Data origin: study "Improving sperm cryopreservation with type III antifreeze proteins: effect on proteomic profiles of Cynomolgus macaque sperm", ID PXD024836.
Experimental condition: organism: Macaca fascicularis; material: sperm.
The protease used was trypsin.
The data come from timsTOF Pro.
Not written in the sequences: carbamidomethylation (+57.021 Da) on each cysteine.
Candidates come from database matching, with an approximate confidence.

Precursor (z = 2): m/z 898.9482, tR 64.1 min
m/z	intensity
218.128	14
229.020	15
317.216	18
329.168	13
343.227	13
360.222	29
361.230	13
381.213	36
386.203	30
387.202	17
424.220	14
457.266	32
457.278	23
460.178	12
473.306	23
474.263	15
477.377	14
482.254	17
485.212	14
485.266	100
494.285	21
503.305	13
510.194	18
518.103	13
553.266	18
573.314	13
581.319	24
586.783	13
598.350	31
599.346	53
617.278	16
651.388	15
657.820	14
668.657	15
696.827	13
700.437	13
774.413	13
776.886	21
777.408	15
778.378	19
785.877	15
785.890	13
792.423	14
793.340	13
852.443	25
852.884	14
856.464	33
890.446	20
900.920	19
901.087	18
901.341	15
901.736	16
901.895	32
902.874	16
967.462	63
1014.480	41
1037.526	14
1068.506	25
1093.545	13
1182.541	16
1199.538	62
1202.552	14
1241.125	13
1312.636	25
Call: NITGVLMTDSDFVSAVK (probable)
Mods: none | Chemical formula: C78H129N19O27S | Calculated mass: 1795.9026 Da | Precursor mass error: -11.5 ppm | Explained intensity: 37% | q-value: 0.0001
Peak annotations:
485.266: b5
967.462: y9
1199.538: y11
1014.480: b10-18
598.350: b6
386.203: b4
1312.636: y12
852.443: y8
1068.506: y10
581.319: b6-17
776.886: y15-17^2
890.446: prec-17^2
317.216: y3
1182.541: y11-17
503.305: y5